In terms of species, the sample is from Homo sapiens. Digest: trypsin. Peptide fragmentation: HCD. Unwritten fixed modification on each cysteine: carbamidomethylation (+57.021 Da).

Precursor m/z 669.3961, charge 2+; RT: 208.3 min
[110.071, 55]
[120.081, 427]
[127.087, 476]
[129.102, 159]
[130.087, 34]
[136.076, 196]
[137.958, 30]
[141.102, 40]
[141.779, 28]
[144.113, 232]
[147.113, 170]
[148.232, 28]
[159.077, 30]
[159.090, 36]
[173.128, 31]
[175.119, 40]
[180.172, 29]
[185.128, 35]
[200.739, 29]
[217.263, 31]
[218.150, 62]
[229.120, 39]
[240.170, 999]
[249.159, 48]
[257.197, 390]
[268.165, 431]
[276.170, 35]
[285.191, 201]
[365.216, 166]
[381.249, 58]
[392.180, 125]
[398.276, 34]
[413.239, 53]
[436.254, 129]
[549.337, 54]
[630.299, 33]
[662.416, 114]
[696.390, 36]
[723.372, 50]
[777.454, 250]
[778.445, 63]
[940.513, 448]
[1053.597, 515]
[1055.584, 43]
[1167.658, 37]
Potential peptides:
* [+43.0058]-KILYDILAFAK [0.95]
Chemical formula: C65H104N14O16; Mass error: +1.6 ppm; Bond coverage: 9 of 10; Organism: Homo sapiens
Fragment ions: {"imm F": 120.08, "y(1)-H2O": 129.10, "y(1)-NH3": 130.09, "imm Y": 136.08, "a(1)": 144.11, "y(1)": 147.11, "int(LA)": 185.13, "y(2)": 218.15, "int(DI)": 229.12, "a(2)": 257.20, "b(2)-NH3": 268.17, "b(2)": 285.19, "y(3)": 365.22, "b(3)-NH3": 381.25, "int(LYD)": 392.18, "b(3)": 398.28, "int(DILA)": 413.24, "y(4)": 436.25, "y(5)": 549.34, "y(6)": 662.42, "y(7)": 777.45, "y(8)": 940.51, "y(9)": 1053.60}